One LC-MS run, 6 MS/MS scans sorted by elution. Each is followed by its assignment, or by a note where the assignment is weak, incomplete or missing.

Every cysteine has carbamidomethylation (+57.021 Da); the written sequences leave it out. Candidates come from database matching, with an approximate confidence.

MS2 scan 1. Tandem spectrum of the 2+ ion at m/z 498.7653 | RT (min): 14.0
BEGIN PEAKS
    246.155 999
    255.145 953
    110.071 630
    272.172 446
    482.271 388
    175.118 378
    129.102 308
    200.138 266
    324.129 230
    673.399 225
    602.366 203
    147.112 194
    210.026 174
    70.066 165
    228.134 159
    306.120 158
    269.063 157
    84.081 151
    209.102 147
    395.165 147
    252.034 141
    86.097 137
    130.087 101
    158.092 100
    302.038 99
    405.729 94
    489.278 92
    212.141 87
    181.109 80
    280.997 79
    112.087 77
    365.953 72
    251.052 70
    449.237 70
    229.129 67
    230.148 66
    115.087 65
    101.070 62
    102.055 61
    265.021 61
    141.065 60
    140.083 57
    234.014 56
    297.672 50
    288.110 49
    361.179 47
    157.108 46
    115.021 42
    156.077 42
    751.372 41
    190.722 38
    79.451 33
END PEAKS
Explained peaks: 175.118 y1 +R | 246.155 y2 +A | 361.179 y3 +D | 489.278 y4 +K | 602.366 y5 +L | 673.399 y6 +A | 405.729 y7++ +H | 324.129 b3 +GEH | 395.165 b4 +A | 751.372 b7 +LKD | 157.108 y1-H2O | 158.092 y1-NH3 | 229.129 y2-NH3 | 306.120 b3-H2O | 181.109 internal HA-CO | 209.102 internal HA | 84.081 imm(K-NH3) | 86.097 imm(L/I) | 102.055 imm(E) | 110.071 imm(H) | 112.087 imm(R-NH3)
Candidate sequences:
* GEHALKDAR (0.70)
* GEHAIKDAR (0.25)
Leucine and isoleucine cannot be told apart here.

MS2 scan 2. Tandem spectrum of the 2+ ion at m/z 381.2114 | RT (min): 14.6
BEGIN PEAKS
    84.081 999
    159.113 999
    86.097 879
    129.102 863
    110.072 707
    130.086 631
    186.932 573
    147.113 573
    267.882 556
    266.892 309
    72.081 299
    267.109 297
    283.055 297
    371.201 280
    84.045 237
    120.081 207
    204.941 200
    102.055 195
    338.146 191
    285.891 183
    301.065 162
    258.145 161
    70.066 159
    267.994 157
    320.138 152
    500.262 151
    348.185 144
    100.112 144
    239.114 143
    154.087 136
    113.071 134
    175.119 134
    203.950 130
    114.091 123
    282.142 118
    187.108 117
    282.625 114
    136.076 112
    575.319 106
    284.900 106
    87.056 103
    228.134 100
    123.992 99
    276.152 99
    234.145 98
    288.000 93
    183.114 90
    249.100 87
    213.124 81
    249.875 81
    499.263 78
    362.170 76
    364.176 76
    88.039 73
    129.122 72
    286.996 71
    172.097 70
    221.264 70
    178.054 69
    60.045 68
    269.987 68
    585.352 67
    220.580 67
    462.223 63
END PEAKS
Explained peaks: 147.113 y1 +K | 234.145 y2 +S | 348.185 y3 +N | 462.223 y4 +N | 575.319 y5 +L | 187.108 b2 +SV | 129.102 y1-H2O | 130.086 y1-NH3 | 60.045 a1 | 159.113 a2 | 72.081 imm(V) | 84.081 imm(K-NH3) | 86.097 imm(L/I) | 87.056 imm(N)
Candidate sequences:
* SVLNNSK (0.95)
Molecular formula: C31H56N10O12

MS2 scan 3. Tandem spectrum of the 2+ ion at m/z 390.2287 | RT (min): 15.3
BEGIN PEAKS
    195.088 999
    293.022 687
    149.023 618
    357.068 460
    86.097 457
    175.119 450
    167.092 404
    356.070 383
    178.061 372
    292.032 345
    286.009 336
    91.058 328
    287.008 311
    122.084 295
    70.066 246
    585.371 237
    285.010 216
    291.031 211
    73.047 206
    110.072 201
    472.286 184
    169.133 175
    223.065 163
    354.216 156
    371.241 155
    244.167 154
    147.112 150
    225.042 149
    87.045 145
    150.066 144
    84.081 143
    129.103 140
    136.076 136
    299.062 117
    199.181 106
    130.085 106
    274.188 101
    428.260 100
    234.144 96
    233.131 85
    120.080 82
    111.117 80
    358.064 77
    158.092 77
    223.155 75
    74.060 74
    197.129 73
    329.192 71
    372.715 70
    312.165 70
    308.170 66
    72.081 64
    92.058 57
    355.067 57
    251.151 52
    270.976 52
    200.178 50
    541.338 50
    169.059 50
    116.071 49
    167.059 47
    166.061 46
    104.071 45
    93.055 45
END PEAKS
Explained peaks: 175.119 y1 +R | 274.188 y2 +V | 371.241 y3 +P | 472.286 y4 +T | 585.371 y5 +I | 195.088 b2 +GH | 308.170 b3 +I | 158.092 y1-NH3 | 354.216 y3-NH3 | 167.092 a2 | 70.066 imm(P) | 72.081 imm(V) | 74.060 imm(T) | 86.097 imm(L/I) | 110.072 imm(H)
Candidate sequences:
* GHITPVR (0.99)
Molecular formula: C34H58N12O9

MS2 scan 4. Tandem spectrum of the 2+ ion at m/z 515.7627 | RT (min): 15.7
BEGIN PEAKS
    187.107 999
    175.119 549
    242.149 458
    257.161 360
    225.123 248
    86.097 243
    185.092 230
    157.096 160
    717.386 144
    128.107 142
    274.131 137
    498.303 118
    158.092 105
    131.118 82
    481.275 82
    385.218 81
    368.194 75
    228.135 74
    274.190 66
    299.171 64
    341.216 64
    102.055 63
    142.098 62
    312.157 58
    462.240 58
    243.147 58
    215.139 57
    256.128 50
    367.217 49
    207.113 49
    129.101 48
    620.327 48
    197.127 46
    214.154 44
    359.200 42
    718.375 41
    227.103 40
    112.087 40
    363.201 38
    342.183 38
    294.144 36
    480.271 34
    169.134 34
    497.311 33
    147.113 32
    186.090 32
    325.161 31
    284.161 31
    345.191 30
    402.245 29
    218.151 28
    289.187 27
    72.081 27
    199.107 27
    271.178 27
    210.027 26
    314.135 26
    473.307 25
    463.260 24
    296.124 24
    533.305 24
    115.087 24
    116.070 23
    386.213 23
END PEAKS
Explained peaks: 175.119 y1 +R | 363.201 y3 +TS | 533.305 y5 +AV | 620.327 y6 +S | 717.386 y7 +P | 359.200 y7++ | 185.092 b2 +SP | 314.135 b3 +E | 158.092 y1-NH3 | 345.191 y3-H2O | 296.124 b3-H2O | 157.096 a2 | 256.128 internal PSA | 72.081 imm(V) | 102.055 imm(E) | 112.087 imm(R-NH3)
Candidate sequences:
* SPEPSAVTSR (0.99)
Molecular formula: C42H71N13O17

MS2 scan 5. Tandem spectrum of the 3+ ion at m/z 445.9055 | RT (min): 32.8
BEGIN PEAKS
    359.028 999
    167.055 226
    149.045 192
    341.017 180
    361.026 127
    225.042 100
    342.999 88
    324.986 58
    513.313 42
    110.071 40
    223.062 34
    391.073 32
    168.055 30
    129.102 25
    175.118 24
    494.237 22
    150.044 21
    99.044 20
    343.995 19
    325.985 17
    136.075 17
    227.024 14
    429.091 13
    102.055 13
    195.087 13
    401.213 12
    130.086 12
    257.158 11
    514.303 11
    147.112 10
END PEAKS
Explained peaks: 175.118 y1 +R | 513.313 y4 +PQL | 257.158 y4++ | 195.087 b2 +HG | 494.237 b5 +LAD | 102.055 imm(E) | 110.071 imm(H)
Candidate sequences:
* HGLADLSEPQLR (0.90)
Molecular formula: C57H94N18O19

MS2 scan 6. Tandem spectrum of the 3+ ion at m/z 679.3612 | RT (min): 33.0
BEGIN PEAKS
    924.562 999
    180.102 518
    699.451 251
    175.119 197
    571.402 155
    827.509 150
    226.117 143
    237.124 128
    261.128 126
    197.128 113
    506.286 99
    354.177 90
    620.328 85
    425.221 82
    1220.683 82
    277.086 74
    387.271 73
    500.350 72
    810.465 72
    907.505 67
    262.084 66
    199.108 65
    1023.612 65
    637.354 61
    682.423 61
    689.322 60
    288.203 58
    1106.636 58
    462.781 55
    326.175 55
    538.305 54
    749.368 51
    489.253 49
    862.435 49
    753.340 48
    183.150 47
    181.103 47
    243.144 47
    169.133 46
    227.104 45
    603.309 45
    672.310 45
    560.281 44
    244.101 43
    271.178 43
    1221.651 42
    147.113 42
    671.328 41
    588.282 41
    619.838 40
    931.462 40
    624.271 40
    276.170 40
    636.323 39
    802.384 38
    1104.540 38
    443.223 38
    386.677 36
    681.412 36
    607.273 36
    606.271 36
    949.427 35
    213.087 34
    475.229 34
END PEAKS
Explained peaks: 175.119 y1 +R | 288.203 y2 +I | 387.271 y3 +V | 500.350 y4 +L | 571.402 y5 +A | 699.451 y6 +Q | 827.509 y7 +Q | 924.562 y8 +P | 462.781 y8++ | 261.128 b2 +IM[+15.9949] | 624.271 b5 +ESF | 271.178 y2-NH3 | 682.423 y6-NH3 | 197.128 b2-CH4SO | 226.117 internal PQ | 243.144 internal KN | 262.084 internal NM[+15.9949] | 276.170 internal FK | 277.086 internal M[+15.9949]E | 354.177 internal PQQ | 489.253 internal KNM[+15.9949]V
Candidate sequences:
* IM[+15.9949]ESFKNM[+15.9949]VPQQALVIR (0.99)
Molecular formula: C89H150N24O26S2

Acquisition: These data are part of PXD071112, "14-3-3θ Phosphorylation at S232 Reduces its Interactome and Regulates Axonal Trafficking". Biological source: Mus musculus. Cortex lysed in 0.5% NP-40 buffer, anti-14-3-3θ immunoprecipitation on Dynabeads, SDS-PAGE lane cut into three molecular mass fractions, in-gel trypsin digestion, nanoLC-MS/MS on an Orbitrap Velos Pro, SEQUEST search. Sample conditions: material: cerebral cortex; genotype: 14-3-3θ S232D knock-in; sex: male; time: 3 months of age; extract: anti-14-3-3θ immunoprecipitation. Enzyme used for proteolysis: trypsin. The instrument in this experiment was LTQ Orbitrap Velos; ions were fragmented by HCD.